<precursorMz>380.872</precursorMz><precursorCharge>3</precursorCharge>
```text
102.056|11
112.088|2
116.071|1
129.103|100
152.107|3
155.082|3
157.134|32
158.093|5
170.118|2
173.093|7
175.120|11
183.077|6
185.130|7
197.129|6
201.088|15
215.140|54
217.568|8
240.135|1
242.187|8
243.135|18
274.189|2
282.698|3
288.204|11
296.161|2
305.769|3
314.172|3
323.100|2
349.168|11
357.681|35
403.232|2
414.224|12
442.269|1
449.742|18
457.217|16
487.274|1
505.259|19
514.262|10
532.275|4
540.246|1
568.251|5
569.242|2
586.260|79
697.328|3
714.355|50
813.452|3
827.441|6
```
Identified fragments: 175.12 -> y1 +R | 457.22 -> y5 | 586.26 -> y6 +E | 714.36 -> y7 +K | 357.68 -> y7(2+) | 827.44 -> y8 +L | 414.22 -> y8(2+) | 449.74 -> y9(2+) +A | 514.26 -> y10(2+) +E | 243.14 -> b2 +LE | 314.17 -> b3 +A | 158.09 -> y1-17 | 568.25 -> y6-18 | 697.33 -> y7-17 | 349.17 -> y7-17(2+) | 505.26 -> y10-18(2+) | 296.16 -> b3-18 | 215.14 -> a2 | 157.13 -> internal AL-28 | 173.09 -> internal EA-28 | 183.08 -> internal EA-18 | 185.13 -> internal AL | 201.09 -> internal EA | 242.19 -> internal LK | 442.27 -> internal EALK | 102.06 -> immonium E | 112.09 -> immonium R-17
Candidate sequences:
  LEALKEN[-17.0265]GGAR (confidence 70%)
  other (confidence 30%)
Precursor neutral mass: 1139.594 Da

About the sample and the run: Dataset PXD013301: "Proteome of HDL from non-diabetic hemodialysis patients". Taxonomy: Homo sapiens. The sample: material: HDL from plasma; clinical group: healthy control (potential kidney donor). Proteins were proteolysed with trypsin. Instrument used: Q Exactive.